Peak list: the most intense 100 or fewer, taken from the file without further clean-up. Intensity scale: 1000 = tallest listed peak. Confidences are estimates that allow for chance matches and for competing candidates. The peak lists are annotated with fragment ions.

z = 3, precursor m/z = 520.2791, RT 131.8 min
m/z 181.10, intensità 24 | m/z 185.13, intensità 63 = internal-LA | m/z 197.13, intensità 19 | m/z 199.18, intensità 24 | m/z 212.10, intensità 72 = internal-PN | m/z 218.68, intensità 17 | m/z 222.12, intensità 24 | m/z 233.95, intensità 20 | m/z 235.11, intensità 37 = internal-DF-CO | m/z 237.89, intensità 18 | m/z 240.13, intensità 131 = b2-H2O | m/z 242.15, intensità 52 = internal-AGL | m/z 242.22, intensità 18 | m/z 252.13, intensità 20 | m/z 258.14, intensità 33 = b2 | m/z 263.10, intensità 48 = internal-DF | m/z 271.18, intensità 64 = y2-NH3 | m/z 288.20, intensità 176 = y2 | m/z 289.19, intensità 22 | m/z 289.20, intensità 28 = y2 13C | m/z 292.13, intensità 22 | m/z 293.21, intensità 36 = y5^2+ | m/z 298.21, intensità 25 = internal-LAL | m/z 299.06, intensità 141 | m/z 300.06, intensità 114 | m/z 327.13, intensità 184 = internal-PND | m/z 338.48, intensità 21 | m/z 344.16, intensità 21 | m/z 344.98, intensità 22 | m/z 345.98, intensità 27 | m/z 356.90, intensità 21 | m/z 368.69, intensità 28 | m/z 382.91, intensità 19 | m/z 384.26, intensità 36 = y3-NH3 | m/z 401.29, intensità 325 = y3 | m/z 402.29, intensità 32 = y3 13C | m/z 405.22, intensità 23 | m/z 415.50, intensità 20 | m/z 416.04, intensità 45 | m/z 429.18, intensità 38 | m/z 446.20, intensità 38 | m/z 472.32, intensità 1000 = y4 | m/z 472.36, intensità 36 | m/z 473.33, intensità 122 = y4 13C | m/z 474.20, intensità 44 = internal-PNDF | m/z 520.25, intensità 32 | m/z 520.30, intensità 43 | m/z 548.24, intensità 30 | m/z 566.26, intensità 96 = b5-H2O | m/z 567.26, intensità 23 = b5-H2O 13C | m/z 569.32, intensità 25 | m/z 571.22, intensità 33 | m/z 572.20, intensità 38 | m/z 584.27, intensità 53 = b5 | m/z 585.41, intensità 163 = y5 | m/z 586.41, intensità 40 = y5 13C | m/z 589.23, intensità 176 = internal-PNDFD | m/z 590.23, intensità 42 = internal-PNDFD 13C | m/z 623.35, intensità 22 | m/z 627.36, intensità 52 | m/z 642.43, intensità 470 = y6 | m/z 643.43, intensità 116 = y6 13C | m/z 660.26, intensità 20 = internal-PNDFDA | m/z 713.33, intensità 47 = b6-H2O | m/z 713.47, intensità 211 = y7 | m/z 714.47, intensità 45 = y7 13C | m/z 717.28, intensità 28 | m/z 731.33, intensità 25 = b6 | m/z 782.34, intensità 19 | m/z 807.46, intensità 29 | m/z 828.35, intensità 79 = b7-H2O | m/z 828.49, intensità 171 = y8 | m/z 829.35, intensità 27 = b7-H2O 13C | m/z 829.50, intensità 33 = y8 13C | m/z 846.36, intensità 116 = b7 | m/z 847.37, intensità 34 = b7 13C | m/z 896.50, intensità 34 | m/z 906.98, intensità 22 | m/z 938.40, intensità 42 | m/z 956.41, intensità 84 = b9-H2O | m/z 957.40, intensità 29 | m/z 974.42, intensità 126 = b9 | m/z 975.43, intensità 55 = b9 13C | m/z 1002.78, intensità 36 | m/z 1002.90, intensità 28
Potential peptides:
  EKPNDFDAGLALLR: 0.99
Modifications: none | Chemical formula: C69H111N19O22 | Theoretical neutral mass: 1557.8151 Da | Precursor mass error: +0.2 ppm | Matched intensity: 78% | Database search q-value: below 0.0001 | Source protein: Protein translocase subunit SecA (secA, Q8KD18) | Residues the ladder does not order: E1-K2, P3-D5, L13-R14

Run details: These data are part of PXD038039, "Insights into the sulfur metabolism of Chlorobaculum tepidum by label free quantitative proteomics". Biological source: Chlorobaculum tepidum TLS. Sample conditions: material: whole cell lysate; time: 40 hours post incubation. For digestion, trypsin was used. The technique used to fragment the peptides was HCD.